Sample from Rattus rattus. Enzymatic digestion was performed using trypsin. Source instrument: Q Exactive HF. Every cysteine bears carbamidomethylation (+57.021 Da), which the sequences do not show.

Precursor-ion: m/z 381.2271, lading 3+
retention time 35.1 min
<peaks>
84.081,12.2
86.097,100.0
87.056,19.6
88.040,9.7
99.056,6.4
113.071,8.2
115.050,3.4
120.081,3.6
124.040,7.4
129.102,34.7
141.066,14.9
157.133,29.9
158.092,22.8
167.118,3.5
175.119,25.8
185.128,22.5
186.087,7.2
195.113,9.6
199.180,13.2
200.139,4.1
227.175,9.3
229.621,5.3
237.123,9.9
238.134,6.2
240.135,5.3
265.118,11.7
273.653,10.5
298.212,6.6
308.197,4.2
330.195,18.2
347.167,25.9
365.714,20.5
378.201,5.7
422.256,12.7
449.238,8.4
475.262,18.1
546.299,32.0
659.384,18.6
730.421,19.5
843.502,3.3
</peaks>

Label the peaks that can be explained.
175.119 is y1 +R | 347.167 is y3 +GD | 475.262 is y4 +K | 238.134 is y4²⁺ | 546.299 is y5 +A | 273.653 is y5²⁺ | 659.384 is y6 +L | 330.195 is y6²⁺ | 730.421 is y7 +A | 365.714 is y7²⁺ | 843.502 is y8 +L | 422.256 is y8²⁺ | 186.087 is b2 +NA | 229.621 is y4-NH3²⁺ | 87.056 is a1 | 158.092 is a2 | 157.133 is int AL-CO | 185.128 is int AL | 199.180 is int LL-CO | 200.139 is int AK | 227.175 is int LL | 298.212 is int ALL | 84.081 is imm K-NH3 | 86.097 is imm L/I | 88.040 is imm D

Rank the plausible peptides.
- NALLALAKGDR - 99%

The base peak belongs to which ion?
That peak, m/z 86.097, is imm L/I: the immonium ion of leucine or isoleucine.